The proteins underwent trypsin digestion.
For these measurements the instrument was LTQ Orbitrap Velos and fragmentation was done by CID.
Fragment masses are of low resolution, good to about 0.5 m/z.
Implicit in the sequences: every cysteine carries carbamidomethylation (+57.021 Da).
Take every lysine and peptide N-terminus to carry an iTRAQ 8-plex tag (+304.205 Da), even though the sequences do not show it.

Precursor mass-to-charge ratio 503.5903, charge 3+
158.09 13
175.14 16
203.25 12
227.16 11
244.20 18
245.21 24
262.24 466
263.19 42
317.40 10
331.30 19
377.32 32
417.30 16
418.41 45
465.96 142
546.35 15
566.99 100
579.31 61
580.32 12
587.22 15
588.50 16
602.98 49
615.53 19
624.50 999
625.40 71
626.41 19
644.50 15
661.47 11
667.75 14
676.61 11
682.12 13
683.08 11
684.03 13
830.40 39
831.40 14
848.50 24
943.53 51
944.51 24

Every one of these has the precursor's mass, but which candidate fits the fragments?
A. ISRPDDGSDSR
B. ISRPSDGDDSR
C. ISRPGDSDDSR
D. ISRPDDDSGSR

Best fit: C
b and y ions that find a matching peak: 11 for A, 11 for B, 13 for C and 10 for D.

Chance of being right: 0.99
Peak annotations:
262.24	y2 +SR
377.32	y3 +D
579.31	y5 +SD
848.50	y8 +PGD
418.41	b1 +I
465.96	b6++
566.99	b8++ +SD
624.50	b9++ +D
245.21	y2-NH3
830.40	y8-H2O
580.32	y5 13C
831.40	y8-H2O 13C